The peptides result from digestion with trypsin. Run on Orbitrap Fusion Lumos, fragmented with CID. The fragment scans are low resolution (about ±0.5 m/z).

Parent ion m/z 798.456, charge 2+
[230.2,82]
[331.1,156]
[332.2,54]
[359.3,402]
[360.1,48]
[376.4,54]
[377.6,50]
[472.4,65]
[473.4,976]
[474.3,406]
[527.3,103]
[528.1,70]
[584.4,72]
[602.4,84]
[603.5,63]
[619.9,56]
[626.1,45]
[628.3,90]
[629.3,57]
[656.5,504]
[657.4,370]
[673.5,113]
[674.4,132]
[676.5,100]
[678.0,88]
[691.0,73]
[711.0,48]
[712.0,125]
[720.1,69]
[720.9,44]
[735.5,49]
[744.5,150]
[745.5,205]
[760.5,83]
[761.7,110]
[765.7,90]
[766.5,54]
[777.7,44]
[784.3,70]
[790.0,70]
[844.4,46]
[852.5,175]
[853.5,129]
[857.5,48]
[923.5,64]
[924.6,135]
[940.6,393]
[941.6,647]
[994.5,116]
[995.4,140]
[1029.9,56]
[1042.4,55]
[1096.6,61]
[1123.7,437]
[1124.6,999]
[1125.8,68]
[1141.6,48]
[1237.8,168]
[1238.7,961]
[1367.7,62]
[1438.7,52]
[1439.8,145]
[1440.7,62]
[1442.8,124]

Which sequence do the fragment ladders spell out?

The 2+ precursor at m/z 798.456 corresponds to a neutral mass of 1594.897 Da.

With water plus a proton (19.018) as the starting point, the y ladder from the C-terminus reads:
y1 376.4: +357.4 = K(+229.16)
y2 473.4: +97.0 = P
y3 602.4: +129.0 = E
y4 673.5: +71.1 = A
y5 744.5: +71.0 = A
y7 940.6: +196.1 = perhaps P + V (order unknown)
y(n) 1237.8: +297.2 = perhaps C(+57.02) + H (order unknown)
Spacing between the final y ion and MH+: 358.1 = E with the terminal +229.16

b ladder from the N-terminus, baseline proton = 1.007:
b1 359.3: +358.3 = E with the terminal +229.16
b3 527.3: +168.0 = perhaps A + P (order unknown)
b4 656.5: +129.2 = E
b6 852.5: +196.0 = perhaps P + V (order unknown)
b7 923.5: +71.0 = A
b8 994.5: +71.0 = A
b9 1123.7: +129.2 = E
Between the last b ion and the whole peptide (MH+ - H2O): 454.2 = perhaps K(+229.16) + P (order unknown)

Reading, N- to C-terminus: (tmt)-E{168.0}E{196.0}AAEPK(tmt) (unresolved stretches are given as masses).

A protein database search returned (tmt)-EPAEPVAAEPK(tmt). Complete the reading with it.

Gap 168.0 -> PA (168.090)
Gap 196.0 -> PV (196.121)
Whole peptide: calculated 1594.897 Da, measured 1594.897.

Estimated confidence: almost certain
What each peak is: y1 at 376.4 | y2 at 473.4 | y3 at 602.4 | y4 at 673.5 | y5 at 744.5 | y7 at 940.6 | y10 at 1237.8 | b1 at 359.3 | b3 at 527.3 | b4 at 656.5 | b6 at 852.5 | b7 at 923.5 | b8 at 994.5 | b9 at 1123.7 | y3-H2O at 584.4 | b5-H2O at 735.5 | a4 at 628.3 | b1 M+1 at 360.1 | y2 M+1 at 474.3